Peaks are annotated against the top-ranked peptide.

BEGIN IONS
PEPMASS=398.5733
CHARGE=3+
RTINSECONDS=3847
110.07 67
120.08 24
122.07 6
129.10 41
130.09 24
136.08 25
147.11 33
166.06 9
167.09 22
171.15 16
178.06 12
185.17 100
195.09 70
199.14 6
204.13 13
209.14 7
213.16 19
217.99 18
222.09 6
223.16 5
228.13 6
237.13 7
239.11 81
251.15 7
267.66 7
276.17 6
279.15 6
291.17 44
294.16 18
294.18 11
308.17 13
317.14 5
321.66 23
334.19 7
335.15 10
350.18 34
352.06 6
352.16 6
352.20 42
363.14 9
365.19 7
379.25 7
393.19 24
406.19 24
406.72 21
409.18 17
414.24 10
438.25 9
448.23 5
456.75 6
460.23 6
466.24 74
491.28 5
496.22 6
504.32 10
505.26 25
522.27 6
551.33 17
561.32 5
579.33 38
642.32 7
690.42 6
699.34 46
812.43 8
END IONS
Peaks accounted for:
- 147.11: y1 +K
- 294.18: y2 +F
- 204.13: y3^2 +L
- 504.32: y4 +P
- 690.42: y6 +SV
- 414.24: y7^2 +H
- 491.28: y9^2 +PG
- 213.16: b2 +VL
- 129.10: y1-18
- 130.09: y1-17
- 276.17: y2-18
- 185.17: a2
- 110.07: immonium H
- 120.08: immonium F
First choice: VLPGHSVPLFK (very strong, 99%)
Chemical formula: C58H92N14O13
Calculated mass: 1192.6968 Da
Precursor error: +1.0 ppm
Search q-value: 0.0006
Protein match: DNA topoisomerase 2-binding protein 1 (TOPBP1, Q92547)
Residues: 1422-1432
Neutral mass: 1192.698 Da
Order not shown by the fragments: V1-L2, P3-G4, S6-V7

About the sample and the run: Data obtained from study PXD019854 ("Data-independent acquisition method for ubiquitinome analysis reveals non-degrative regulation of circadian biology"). The sample is from Homo sapiens. Conditions of this sample: strain: U2OS; material: cells; treatment: MG132 (proteasome inhibitor); dose: 10 µM; time: 4 h; medium: DMEM with 10% fetal bovine serum; extract: diGly (K-ε-GG) antibody enrichment; fraction: pool P1. Digested with trypsin. Mass spectrometer: Q Exactive. Fragmentation method: HCD.